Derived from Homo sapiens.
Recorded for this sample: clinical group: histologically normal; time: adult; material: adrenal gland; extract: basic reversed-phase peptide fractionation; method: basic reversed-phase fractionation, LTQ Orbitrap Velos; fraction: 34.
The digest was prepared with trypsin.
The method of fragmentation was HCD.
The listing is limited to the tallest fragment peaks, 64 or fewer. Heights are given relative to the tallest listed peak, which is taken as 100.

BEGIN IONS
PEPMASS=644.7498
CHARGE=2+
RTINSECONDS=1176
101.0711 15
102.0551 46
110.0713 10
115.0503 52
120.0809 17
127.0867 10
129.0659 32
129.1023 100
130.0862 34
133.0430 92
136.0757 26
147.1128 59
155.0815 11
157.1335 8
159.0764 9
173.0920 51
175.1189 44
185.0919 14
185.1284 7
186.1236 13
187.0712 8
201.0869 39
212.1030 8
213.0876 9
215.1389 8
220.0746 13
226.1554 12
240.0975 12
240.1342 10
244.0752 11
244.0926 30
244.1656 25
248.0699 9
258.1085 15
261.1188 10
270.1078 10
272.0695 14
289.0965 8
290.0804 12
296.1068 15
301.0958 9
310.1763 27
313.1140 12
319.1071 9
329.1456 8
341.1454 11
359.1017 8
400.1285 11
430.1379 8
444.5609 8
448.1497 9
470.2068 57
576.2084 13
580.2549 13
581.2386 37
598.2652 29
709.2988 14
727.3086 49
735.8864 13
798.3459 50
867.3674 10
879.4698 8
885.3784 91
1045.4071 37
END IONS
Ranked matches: {"(+43.01)-AEC(+57.02)SAEQC(+57.02)YK": "confident"}
Modifications: carbamylation on the N-terminus, carbamidomethylation on C3 and carbamidomethylation on C8
Monoisotopic mass: 1287.4860 Da
Protein match: NADP-dependent malic enzyme (ME1, P48163)
Protein's organism: Homo sapiens
Neutral mass: 1287.485 Da
Order taken from the database: none
Fragment assignments:
m/z 101.0711: imm(Q)
m/z 102.0551: imm(E)
m/z 115.0503: b1
m/z 129.1023: y1-H2O
m/z 130.0862: y1-NH3
m/z 133.0430: imm(C(cam))
m/z 136.0757: imm(Y)
m/z 147.1128: y1
m/z 159.0764: internal SA
m/z 173.0920: internal AE-CO
m/z 201.0869: internal AE
m/z 220.0746: internal C(+57.02)S-CO
m/z 240.0975: internal EQ-H2O
m/z 244.0926: b2
m/z 248.0699: internal C(+57.02)S
m/z 258.1085: internal EQ
m/z 272.0695: internal EC(+57.02)-H2O
m/z 289.0965: internal QC(+57.02)
m/z 290.0804: internal EC(+57.02)
m/z 301.0958: internal C(+57.02)SA-H2O
m/z 310.1763: y2
m/z 319.1071: internal C(+57.02)SA
m/z 329.1456: internal AEQ
m/z 448.1497: internal EC(+57.02)SA
m/z 470.2068: y3
m/z 580.2549: y4-H2O
m/z 581.2386: y4-NH3
m/z 598.2652: y4
m/z 709.2988: y5-H2O
m/z 727.3086: y5
m/z 798.3459: y6
m/z 867.3674: y7-H2O
m/z 885.3784: y7
m/z 1045.4071: y8